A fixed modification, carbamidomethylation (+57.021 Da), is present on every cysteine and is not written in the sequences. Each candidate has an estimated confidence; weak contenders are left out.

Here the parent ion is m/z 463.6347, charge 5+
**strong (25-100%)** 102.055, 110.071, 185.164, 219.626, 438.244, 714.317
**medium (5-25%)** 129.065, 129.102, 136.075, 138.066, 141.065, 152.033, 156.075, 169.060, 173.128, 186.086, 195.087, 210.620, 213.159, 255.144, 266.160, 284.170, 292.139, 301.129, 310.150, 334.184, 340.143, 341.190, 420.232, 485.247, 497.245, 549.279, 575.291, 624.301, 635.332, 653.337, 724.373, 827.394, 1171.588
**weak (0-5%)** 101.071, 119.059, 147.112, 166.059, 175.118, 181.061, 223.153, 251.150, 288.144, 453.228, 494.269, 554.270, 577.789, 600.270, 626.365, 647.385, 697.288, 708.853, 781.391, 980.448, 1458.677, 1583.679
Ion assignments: {"101.071": "Q immonium", "102.055": "E immonium", "110.071": "H immonium", "129.102": "y1-H2O", "136.075": "Y immonium", "147.112": "y1", "169.060": "b2-NH3", "186.086": "b2", "219.626": "y4++", "255.144": "y5++", "266.160": "y2-H2O", "284.170": "y2", "292.139": "int. PGH", "334.184": "int. PVH", "340.143": "int. AMH", "341.190": "y3", "420.232": "y4-H2O", "438.244": "y4", "453.228": "int. AMHI", "497.245": "int. PVHY", "577.789": "b11-NH3++", "624.301": "y6", "653.337": "int. PVHYVG", "708.853": "b13-NH3++", "781.391": "b15++", "1171.588": "b11", "1458.677": "y14-H2O"}
Best hit: GQAMHITVPVHYVGAEDAPGHK
Match confidence: 90%
Elemental formula: C102H156N30O30S; Monoisotopic mass: 2313.1324 Da; Precursor mass error: +2.0 ppm; Matched intensity: 56%; Bonds covered: 9 of 21; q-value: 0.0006; Measured neutral mass: 2313.137 Da

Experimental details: Protease: trypsin. Analysis was carried out on Q Exactive. Fragments with a clear isotope pattern were recalculated as singly charged ions.